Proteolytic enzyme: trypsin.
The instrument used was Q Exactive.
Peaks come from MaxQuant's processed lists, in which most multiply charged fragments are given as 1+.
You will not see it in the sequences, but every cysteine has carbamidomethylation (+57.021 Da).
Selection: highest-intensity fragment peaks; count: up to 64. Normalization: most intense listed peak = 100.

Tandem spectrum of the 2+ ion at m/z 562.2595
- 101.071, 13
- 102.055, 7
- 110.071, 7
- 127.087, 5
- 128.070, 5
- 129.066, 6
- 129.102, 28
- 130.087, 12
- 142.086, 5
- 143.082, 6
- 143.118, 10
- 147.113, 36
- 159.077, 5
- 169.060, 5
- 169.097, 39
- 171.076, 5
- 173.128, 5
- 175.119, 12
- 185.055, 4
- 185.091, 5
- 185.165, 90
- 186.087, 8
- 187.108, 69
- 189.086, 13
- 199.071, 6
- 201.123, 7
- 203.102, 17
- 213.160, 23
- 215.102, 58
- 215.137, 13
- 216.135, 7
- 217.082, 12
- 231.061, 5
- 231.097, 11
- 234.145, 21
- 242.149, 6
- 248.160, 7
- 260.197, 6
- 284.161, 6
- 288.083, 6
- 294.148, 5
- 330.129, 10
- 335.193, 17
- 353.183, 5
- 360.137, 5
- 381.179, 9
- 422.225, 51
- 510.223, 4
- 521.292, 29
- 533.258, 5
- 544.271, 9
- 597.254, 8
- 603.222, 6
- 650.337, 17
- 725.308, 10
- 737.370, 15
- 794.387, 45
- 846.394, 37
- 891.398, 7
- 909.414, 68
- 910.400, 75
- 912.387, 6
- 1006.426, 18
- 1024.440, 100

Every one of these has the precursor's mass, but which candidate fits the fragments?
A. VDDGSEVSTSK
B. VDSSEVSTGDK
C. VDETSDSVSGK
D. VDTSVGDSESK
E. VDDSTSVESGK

The answer is VDDGSEVSTSK, option A. Ion types: b and y; matched: 13 for A, 4 for B, 4 for C, 5 for D and 6 for E.

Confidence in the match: 99%
Annotated peaks:
immonium E: 102.055
y1-H2O: 129.102
y1-NH3: 130.087
y1: 147.113
internal ST-H2O: 171.076
a2: 187.108
internal ST: 189.086
internal SE-H2O: 199.071
b2: 215.102
y2-H2O: 216.135
internal SE: 217.082
internal DD: 231.061
y2: 234.145
internal DDG: 288.083
b3: 330.129
y3: 335.193
y4: 422.225
y5: 521.292
b6: 603.222
y6: 650.337
y7: 737.370
y8: 794.387
y9-H2O: 891.398
y9: 909.414
y10-H2O: 1006.426
y10: 1024.440